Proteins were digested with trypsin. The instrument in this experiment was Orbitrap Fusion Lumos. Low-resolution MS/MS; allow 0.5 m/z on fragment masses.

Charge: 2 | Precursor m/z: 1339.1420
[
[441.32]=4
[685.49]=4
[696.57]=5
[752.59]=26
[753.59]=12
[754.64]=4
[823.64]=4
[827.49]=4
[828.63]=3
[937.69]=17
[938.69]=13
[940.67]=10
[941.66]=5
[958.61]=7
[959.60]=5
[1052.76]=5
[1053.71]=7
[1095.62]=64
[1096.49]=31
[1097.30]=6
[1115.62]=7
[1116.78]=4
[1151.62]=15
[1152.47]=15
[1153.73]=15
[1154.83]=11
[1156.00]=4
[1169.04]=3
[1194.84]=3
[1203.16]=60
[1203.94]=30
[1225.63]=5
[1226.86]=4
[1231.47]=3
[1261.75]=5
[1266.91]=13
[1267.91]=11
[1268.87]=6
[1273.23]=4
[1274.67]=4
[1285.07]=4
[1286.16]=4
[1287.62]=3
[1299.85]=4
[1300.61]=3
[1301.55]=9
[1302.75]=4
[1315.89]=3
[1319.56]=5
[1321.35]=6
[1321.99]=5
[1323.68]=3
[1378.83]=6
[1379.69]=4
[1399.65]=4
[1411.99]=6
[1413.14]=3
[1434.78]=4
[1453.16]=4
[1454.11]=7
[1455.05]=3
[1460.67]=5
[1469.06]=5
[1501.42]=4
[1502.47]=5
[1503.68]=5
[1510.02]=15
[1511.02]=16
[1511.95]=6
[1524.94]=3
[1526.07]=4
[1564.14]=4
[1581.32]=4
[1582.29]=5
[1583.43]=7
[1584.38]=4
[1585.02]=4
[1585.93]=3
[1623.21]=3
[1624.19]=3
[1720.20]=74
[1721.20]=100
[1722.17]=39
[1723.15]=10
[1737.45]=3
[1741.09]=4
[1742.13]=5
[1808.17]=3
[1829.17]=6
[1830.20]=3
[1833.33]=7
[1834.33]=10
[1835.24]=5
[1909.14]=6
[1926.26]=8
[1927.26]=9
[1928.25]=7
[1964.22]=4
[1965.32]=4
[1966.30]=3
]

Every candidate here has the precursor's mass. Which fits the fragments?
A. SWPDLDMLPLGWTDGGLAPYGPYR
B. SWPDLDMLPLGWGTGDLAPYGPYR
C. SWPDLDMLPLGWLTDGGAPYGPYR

Answer: C (SWPDLDMLPLGWLTDGGAPYGPYR).

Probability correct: 99%
Fragment ions: b6-H2O (696.57), y6 (752.59), y6 isotope (753.59), y7 (823.64), y9 (937.69), b8-H2O (940.67), b8 (958.61), b8 isotope (959.60), y10 (1052.76), y11 (1153.73), y11 isotope (1154.83), y12 (1266.91), y12 isotope (1267.91), b12 (1411.99), b12 isotope (1413.14), y14 (1510.02), y14 isotope (1511.02), b13 (1524.94), y16 (1720.20), b15 (1741.09), b15 isotope (1742.13), y17 (1833.33), y17 isotope (1834.33), b18 (1926.26), b18 isotope (1927.26), y18 (1964.22), y18 isotope (1965.32)